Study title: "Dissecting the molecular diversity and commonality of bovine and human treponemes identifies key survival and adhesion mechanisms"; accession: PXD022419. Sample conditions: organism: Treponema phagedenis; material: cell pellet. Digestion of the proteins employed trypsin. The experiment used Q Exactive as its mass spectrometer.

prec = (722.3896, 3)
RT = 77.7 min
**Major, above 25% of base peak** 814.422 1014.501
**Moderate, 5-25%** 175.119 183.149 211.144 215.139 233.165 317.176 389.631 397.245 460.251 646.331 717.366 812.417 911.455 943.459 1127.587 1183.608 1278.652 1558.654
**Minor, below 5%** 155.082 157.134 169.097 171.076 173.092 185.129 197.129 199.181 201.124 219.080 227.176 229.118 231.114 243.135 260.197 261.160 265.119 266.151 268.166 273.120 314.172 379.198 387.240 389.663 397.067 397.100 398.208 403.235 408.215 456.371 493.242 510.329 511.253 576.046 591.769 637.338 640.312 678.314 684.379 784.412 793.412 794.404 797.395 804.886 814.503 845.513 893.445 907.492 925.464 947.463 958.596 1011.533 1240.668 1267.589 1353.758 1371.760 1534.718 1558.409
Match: ELATNPSVLILAEPAWGLDR, very high
Elemental formula: C98H157N25O30; Calculated mass: 2164.1528 Da; Protein: ABC transporter, ATP-binding protein (FUT82_03480, A0A0B7H0T4); Location: 442-461; Measured neutral mass: 2164.147 Da; Order taken from the database: E1-L2, T4-V8, G17-D19
Interpreted peaks:
155.08: int. AT-H2O
157.13: int. LA-CO
169.10: int. PA
173.09: int. AT
175.12: y1
185.13: int. LA
199.18: int. LI-CO
201.12: int. LD-CO
215.14: a2
227.18: int. LI
229.12: int. LD
243.14: b2
273.12: y2-NH3
314.17: b3
397.25: int. PSVL
460.25: y4
510.33: int. PSVLI
511.25: b5-H2O
640.31: int. PAWGLD
646.33: y5
717.37: y6
794.40: b8-H2O
797.40: y7-NH3
812.42: b8
814.42: y7
907.49: b9-H2O
943.46: y8
1014.50: y9
1127.59: y10
1240.67: y11
1353.76: y12